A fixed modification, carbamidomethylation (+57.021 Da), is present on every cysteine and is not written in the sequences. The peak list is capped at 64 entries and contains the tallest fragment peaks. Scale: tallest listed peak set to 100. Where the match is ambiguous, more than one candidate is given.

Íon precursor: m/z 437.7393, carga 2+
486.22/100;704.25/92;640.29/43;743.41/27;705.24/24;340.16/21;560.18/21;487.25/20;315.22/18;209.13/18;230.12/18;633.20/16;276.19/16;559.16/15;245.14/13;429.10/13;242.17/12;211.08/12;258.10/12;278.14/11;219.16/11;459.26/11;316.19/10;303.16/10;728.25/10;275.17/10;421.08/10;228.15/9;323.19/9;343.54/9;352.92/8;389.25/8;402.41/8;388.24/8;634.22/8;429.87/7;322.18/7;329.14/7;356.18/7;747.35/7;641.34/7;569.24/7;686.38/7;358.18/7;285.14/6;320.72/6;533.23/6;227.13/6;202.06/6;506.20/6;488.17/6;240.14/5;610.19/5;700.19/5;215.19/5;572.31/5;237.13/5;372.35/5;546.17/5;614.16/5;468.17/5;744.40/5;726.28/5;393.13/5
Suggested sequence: AVAM(ox)PLEK
How sure: 0.99
Mods: oxidation on M4
Elemental formula: C38H67N9O12S
Calculated mass: 873.4630 Da
Mass error: +1.2 ppm
Bond coverage: 6 of 7
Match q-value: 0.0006
Protein match: NADH dehydrogenase-like protein YjlD (yjlD, P80861)
Measured neutral mass: 873.464 Da
Residues whose order the peaks leave open: P5-L6
Matched peaks:
276.19	y2
486.22	y4
633.20	y5
704.25	y6
402.41	y7^2+
242.17	b3
728.25	b7
258.10	y2-H2O
686.38	y6-H2O
389.25	y3 or b4
487.25	y4 M+1
634.22	y5 M+1
705.24	y6 M+1

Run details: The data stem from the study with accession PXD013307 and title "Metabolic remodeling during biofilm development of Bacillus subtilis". The material is from Bacillus subtilis subsp. subtilis NCIB 3610 = ATCC 6051 = DSM 10. Experimental condition: strain: NCIB 3610; material: pellicle biofilm cells; time: 32 h. The proteins had been digested by trypsin. The method of fragmentation was HCD. Fragment tolerance: 0.5 m/z.